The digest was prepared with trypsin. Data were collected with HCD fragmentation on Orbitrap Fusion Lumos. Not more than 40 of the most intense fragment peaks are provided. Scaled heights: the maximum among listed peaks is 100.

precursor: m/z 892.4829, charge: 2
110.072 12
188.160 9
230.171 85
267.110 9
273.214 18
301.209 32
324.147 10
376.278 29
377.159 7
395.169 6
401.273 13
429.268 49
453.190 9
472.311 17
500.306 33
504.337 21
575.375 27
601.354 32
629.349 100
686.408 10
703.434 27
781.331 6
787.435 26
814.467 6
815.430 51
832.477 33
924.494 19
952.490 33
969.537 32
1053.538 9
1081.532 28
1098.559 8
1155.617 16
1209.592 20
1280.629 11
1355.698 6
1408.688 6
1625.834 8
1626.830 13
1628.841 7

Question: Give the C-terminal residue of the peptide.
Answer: Lysine (K)

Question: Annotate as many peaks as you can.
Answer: 376.278 y1+ | 504.337 y2+ | 575.375 y3+ | 703.434 y4+ | 832.477 y5+ | 969.537 y6+ | 1155.617 y7+ | 1355.698 y9+ | 301.209 b1+ | 429.268 b2+ | 500.306 b3+ | 629.349 b4+ | 815.430 b5+ | 952.490 b6+ | 1081.532 b7+ | 1209.592 b8+ | 1280.629 b9+ | 1408.688 b10+ | 686.408 y4-NH3+ | 814.467 y5-H2O+ | 273.214 a1+ | 401.273 a2+ | 472.311 a3+ | 601.354 a4+ | 787.435 a5+ | 924.494 a6+ | 1053.538 a7+ | 267.110 int HE | 324.147 int WH | 377.159 int HEQ-H2O | 395.169 int HEQ | 453.190 int EWH | 110.072 Imm-H | 230.171 whole tag

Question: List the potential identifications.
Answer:
1. (+229.16)-AQAEWHEQAQK(+229.16) 99%

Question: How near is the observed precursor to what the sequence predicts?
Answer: Expected m/z 892.4782; deviation +5.2 ppm.